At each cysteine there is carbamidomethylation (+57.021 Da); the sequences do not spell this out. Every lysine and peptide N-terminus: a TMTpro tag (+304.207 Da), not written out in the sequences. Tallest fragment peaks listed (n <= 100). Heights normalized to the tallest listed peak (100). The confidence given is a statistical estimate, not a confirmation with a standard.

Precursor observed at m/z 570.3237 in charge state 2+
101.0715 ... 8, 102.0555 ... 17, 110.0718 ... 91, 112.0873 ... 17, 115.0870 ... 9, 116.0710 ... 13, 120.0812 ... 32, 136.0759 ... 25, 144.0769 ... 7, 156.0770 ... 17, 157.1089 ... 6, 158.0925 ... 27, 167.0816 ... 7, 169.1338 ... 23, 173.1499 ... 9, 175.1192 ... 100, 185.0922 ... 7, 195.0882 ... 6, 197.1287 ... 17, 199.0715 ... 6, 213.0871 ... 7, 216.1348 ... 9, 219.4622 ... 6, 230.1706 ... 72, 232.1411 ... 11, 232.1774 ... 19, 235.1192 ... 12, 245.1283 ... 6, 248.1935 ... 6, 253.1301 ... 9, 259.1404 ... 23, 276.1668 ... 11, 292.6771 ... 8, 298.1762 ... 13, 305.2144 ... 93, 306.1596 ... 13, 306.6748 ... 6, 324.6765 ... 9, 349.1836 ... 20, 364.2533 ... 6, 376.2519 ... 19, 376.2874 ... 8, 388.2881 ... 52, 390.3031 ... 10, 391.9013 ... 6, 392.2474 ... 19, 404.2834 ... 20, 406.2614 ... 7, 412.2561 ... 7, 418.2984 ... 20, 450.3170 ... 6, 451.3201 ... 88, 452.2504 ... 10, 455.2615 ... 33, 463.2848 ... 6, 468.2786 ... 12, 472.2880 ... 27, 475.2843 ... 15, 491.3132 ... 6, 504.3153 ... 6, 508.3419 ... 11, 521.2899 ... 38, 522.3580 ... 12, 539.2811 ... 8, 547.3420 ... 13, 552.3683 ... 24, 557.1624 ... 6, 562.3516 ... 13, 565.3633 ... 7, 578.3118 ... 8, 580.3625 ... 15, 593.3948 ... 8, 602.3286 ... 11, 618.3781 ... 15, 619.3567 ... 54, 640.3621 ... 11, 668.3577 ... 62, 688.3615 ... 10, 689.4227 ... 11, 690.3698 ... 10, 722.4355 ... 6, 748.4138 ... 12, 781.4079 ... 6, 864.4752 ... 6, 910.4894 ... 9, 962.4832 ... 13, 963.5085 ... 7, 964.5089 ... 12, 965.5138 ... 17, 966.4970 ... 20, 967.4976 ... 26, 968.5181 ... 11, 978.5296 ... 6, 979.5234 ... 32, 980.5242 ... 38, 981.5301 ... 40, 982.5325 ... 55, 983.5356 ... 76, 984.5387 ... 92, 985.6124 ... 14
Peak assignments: 175.1192 = y(1) +R; 276.1668 = y(2) +T; 472.2880 = y(4) +PV; 619.3567 = y(5) +F; 392.2474 = b(1) +S; 521.2899 = b(2) +E; 668.3577 = b(3) +F; 864.4752 = b(5) +PV; 157.1089 = y(1)-H2O; 158.0925 = y(1)-NH3; 259.1404 = y(2)-NH3; 455.2615 = y(4)-NH3; 602.3286 = y(5)-NH3; 364.2533 = a(1); 640.3621 = a(3); 298.1762 = int(PVT); 102.0555 = Imm-E; 112.0873 = Imm-R-NH3; 120.0812 = Imm-F; 305.2144 = whole tag
Leading candidate: SEFPVTR
Confidence in the match: very strong
PTMs: only the fixed ones | Chemical formula: C45[13C]7H83N11[15N]2O15 | Theoretical neutral mass: 1138.6307 Da | Precursor mass error: +1.9 ppm | Share of listed intensity explained: 30% | Bonds covered: 5 of 6 | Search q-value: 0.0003 | Protein: Glycine-rich protein (At1g66820, Q9C9N4) | Residues: 19-25 | Measured neutral mass: 1138.633 Da

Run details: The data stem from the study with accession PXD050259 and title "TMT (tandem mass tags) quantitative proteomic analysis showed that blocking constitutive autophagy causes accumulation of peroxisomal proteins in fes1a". Sample species: Arabidopsis thaliana. Protease: trypsin. Instrument and fragmentation method: Q Exactive HF, HCD.